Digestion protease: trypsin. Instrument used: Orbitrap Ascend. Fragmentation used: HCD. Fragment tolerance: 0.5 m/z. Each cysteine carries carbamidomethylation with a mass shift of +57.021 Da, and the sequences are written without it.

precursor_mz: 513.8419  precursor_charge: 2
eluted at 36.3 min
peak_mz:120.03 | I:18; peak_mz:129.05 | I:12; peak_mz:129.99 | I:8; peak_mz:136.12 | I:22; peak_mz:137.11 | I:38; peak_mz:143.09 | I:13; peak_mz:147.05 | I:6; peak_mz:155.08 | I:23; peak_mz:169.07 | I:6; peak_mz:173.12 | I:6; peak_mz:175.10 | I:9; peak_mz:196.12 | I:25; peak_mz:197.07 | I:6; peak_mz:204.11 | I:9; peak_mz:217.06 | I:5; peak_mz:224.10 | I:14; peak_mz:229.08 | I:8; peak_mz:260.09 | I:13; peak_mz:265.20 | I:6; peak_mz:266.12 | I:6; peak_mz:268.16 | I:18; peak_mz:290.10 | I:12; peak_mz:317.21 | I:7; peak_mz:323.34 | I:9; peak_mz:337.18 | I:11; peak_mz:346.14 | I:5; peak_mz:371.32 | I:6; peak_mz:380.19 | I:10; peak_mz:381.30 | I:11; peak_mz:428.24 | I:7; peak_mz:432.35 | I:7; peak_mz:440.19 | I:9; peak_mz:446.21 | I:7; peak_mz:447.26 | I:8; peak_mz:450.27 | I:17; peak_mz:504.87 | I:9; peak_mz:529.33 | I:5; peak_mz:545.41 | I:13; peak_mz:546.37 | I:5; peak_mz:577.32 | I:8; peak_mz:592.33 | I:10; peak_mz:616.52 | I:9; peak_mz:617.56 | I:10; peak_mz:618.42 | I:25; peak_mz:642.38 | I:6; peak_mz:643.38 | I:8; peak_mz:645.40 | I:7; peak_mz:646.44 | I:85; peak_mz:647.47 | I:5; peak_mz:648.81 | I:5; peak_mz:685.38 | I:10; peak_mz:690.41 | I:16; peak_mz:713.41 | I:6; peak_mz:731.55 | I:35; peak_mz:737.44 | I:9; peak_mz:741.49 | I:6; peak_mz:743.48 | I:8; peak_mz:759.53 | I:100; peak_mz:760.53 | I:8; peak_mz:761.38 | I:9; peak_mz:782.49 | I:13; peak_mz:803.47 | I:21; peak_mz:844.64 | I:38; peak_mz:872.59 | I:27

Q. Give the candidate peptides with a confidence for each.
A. R[Label:13C(6)15N(4)]VPSPVLIK[Label:13C(6)15N(2)] (confidence 99%)

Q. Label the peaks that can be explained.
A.
- y1-H2O, 137.11
- y1, 155.08
- y2, 268.16
- b3-NH3, 346.14
- y3, 381.30
- b4-H2O, 432.35
- b4, 450.27
- precursor-H2O^2, 504.87
- b5-H2O, 529.33
- y5, 577.32
- a6, 618.42
- b6, 646.44
- b7-H2O, 741.49
- y7-H2O, 743.48
- b7, 759.53
- b7+i, 760.53
- y7, 761.38
- b8, 872.59

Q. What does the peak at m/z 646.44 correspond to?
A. The ion at m/z 646.44 is b6, corresponding to the first 6 residues (RVPSPV), charge 1+.

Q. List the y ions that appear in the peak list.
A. y1, y2, y3, y5 and y7.